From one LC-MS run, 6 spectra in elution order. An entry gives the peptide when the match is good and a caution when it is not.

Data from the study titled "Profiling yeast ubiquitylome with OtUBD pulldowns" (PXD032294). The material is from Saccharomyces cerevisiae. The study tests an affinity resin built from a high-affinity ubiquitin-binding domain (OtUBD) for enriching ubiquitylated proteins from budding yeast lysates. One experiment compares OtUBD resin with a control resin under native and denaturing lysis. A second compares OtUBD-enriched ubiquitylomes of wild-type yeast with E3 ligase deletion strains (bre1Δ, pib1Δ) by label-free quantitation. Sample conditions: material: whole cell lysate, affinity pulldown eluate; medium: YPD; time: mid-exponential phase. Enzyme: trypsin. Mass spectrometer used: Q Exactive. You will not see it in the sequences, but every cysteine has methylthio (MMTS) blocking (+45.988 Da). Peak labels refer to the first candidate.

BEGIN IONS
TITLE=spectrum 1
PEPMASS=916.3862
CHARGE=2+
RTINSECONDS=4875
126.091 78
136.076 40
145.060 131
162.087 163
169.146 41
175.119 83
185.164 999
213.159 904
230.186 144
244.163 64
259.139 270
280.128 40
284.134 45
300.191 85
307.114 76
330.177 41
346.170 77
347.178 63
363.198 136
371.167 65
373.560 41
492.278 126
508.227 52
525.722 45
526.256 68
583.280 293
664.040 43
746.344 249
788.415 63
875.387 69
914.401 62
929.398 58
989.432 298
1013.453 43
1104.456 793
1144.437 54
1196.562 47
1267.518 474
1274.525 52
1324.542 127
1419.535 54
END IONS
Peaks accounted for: -
Call: no peptide assigned

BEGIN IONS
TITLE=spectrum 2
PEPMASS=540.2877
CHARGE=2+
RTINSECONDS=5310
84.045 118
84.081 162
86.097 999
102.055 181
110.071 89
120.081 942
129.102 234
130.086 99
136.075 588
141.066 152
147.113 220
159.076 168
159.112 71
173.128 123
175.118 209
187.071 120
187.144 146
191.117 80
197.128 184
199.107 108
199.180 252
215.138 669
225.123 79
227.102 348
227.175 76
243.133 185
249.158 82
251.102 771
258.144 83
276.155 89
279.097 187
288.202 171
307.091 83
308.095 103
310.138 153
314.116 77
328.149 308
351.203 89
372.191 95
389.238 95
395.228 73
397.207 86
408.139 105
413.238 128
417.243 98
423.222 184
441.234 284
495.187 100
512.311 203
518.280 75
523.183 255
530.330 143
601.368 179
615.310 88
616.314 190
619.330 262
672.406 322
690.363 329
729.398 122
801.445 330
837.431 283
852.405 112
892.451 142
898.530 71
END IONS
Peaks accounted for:
ion	m/z
immonium L/I	86.097
immonium F	120.081
a2	215.138
y6	690.363
y7	837.431
y5	619.330
y1-H2O	129.102
y1	147.113
b2	243.133
a1	102.055
immonium K-NH3	84.081
immonium E-H2O	84.045
y1-NH3	130.086
y3	389.238
b3-H2O	372.191
y2	276.155
y2-H2O	258.144
b2-H2O	225.123
y4	518.280
Call: ELFATEIEK (0.90)
Modifications: none | Formula: C49H78N10O17 | Precursor error: +5.7 ppm

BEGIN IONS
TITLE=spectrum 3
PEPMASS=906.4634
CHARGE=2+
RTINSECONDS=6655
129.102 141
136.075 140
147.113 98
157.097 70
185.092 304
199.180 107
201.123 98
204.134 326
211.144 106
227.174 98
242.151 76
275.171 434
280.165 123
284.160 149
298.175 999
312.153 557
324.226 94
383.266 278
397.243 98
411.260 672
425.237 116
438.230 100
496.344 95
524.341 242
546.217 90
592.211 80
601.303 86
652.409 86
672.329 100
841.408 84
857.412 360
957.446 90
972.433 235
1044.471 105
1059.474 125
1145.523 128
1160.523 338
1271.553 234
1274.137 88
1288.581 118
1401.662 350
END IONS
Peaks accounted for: -
Call: unknown

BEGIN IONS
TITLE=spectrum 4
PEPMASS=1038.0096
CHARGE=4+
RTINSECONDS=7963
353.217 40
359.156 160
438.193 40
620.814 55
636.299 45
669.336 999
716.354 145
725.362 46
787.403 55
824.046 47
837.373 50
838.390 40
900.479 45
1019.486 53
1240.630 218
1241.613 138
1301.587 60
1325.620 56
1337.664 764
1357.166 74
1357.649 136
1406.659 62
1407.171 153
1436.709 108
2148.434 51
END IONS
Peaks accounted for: -
Call: no peptide assigned

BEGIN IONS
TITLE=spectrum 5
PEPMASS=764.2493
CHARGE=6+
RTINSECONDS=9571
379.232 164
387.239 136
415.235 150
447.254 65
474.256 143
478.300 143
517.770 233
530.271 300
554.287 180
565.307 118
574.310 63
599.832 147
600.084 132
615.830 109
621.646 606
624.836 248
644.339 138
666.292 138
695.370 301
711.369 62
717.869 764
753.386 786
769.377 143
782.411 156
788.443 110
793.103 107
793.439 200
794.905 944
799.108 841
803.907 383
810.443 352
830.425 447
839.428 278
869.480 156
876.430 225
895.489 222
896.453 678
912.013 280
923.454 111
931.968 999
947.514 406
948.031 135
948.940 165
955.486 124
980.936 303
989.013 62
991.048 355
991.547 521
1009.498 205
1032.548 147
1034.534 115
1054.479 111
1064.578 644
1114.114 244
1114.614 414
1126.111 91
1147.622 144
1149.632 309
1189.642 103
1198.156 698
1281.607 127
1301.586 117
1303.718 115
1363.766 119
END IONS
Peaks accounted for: -
Call: no confident match

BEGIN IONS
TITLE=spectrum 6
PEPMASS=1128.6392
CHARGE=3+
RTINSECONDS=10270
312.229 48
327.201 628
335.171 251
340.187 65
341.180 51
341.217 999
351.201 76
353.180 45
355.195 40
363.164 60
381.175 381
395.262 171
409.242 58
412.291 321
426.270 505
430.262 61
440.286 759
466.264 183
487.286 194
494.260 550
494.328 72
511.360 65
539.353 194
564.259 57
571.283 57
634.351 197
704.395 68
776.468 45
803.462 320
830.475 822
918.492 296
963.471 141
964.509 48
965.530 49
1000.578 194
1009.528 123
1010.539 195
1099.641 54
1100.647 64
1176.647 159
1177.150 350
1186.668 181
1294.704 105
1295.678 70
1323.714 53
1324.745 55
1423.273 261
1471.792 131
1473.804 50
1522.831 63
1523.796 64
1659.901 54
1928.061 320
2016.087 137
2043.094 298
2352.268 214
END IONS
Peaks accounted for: -
Call: unassigned